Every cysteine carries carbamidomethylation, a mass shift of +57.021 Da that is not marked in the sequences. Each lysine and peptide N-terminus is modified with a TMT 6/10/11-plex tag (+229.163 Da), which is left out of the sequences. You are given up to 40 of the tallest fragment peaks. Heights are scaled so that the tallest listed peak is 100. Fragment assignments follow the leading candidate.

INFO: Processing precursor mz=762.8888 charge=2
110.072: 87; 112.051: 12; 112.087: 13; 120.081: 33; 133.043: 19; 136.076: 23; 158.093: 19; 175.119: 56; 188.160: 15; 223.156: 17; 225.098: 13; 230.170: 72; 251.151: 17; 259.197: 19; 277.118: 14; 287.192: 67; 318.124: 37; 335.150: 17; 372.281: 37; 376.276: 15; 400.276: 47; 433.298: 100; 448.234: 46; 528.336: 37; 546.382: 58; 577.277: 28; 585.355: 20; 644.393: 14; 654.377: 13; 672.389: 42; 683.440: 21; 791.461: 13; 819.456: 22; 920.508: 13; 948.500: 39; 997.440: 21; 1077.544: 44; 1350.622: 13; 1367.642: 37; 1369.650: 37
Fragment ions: y1 175.119; y2 335.150; y3 448.234; y4 577.277; y8 997.440; b1 287.192; b2 400.276; b3 528.336; b4 585.355; b5 672.389; b6 819.456; b7 948.500; b8 1077.544; y1-NH3 158.093; y2-NH3 318.124; b5-H2O 654.377; a1 259.197; a2 372.281; a5 644.393; a6 791.461; a7 920.508; int(FE) 277.118; R-NH3 immonium 112.087; F immonium 120.081; C(cam) immonium 133.043; intact tag 230.170
Suggested sequence: GLQGSFEELCR 0.99
Modifications: only the fixed ones
Elemental formula: C62[13C]4H106N17[15N]O21S
Theoretical neutral mass: 1523.7605 Da
Intensity explained: 63%
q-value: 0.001
Protein match: Long-chain-fatty-acid--CoA ligase 1 (Acsl1, P41216)
Location: 617-627
Stretches of unproven order: none

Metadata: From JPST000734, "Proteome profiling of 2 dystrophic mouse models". The material is from Mus musculus. Proteins were digested with trypsin. Peptides were fragmented with HCD and the spectra were recorded on Q Exactive.